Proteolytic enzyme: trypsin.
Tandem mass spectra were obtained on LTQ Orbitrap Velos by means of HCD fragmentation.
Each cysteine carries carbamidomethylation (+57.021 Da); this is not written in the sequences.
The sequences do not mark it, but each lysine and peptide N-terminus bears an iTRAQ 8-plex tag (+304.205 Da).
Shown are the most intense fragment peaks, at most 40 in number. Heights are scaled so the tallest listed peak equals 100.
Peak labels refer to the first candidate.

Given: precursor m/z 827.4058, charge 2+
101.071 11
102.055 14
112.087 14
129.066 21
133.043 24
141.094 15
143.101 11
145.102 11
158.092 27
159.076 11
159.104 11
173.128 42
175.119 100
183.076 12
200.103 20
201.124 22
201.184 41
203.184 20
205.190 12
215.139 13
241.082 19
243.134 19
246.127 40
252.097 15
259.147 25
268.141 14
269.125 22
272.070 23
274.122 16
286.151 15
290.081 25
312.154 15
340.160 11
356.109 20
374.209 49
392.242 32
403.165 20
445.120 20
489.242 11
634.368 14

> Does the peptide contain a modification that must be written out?
Nope.

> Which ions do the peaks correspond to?
101.07 -> immonium Q | 102.06 -> immonium E | 112.09 -> immonium R-NH3 | 133.04 -> immonium C(cam) | 158.09 -> y1-NH3 | 175.12 -> y1 | 286.15 -> y2-NH3 | 374.21 -> y3 | 392.24 -> b1 | 403.17 -> internal IEC | 489.24 -> y4 | 634.37 -> b3

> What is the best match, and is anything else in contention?
SIECLEEDAQR, 0.99